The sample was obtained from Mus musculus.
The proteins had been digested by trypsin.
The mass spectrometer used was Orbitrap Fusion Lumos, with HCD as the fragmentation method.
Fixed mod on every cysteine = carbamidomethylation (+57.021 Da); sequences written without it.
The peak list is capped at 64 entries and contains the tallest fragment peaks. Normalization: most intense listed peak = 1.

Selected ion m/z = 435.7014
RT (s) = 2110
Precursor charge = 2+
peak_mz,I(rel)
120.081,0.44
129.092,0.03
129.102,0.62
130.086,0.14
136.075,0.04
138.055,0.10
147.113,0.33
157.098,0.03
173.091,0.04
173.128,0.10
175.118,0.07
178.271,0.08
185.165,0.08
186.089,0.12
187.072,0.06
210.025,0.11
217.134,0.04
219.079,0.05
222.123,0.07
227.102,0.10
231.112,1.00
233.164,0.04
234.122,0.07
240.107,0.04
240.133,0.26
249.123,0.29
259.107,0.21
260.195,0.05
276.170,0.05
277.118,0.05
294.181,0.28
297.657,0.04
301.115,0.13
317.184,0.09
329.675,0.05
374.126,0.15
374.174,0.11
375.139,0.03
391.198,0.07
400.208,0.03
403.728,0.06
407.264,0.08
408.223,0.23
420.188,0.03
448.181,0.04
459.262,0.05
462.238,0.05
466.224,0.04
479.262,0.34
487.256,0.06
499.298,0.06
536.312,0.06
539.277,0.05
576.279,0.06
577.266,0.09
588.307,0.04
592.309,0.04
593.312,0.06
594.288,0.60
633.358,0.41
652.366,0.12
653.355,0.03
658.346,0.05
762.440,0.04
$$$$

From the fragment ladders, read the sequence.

At charge 2+, a precursor m/z of 435.7014 gives a neutral mass of 869.388 Da.

y fragments, read from the C-terminus, starting with one water and one proton (19.018):
y1 147.113: +128.095 = K
y2 294.181: +147.068 = F
y3 408.223: +114.042 = N
y4 479.262: +71.039 = A
y5 594.288: +115.026 = D
What is left from the last y ion to MH+: 276.11 = a gap that may be E + F (this step gives no order)

These singly charged ions give only part of the sequence: (276.11 Da)DANFK.

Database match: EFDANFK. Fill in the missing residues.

EF weighs 276.111, for the gap of 276.11.
Calculated mass 869.392 Da; observed 869.388 Da.

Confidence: almost certain, 99%
Ions assigned: 120.08 Imm-F; 129.10 y1-H2O; 130.09 y1-NH3; 147.11 y1; 186.09 internal-AN; 187.07 internal-DA; 240.13 y4^2; 249.12 a2; 259.11 b2-H2O; 276.17 y2-H2O; 277.12 b2; 294.18 y2; 301.12 internal-DAN; 391.20 y3-NH3; 408.22 y3; 448.18 internal-FDAN; 462.24 y4-NH3; 479.26 y4; 576.28 y5-H2O; 577.27 y5-NH3; 594.29 y5